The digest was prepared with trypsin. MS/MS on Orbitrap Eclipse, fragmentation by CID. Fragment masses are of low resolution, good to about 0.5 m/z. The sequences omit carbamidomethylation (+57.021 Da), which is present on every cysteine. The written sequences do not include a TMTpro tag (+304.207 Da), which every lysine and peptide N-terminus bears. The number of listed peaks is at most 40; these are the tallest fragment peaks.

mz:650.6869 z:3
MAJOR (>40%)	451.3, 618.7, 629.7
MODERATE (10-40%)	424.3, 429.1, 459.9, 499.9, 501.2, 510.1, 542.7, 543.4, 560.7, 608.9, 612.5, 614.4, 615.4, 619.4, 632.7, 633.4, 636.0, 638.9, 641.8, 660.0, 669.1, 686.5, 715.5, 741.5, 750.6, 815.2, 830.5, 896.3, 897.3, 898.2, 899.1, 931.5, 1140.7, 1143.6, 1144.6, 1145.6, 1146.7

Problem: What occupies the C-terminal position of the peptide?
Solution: Lysine, symbol K.

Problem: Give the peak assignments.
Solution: 451.3 y1 +K, 614.4 y2 +Y, 715.5 y3 +T, 830.5 y4 +D, 931.5 y5 +T, 424.3 b4(2+), 459.9 b5(2+) +A, 560.7 b7(2+) +TT, 618.7 b8(2+) +D, 669.1 b9(2+) +T, 750.6 b10(2+) +Y, 660.0 b9-H2O(2+), 741.5 b10-H2O(2+)

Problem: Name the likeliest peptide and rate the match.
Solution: LYHEATTDTYK
Est. probability: 99%

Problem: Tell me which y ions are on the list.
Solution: y1, y2, y3, y4 and y5.

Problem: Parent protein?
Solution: Transmembrane protein 70, mitochondrial (TMEM70, Q9BUB7), residues 170 to 180.

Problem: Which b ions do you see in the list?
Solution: b4, b5, b7, b8, b9 and b10.

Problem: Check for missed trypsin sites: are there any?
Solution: It has none.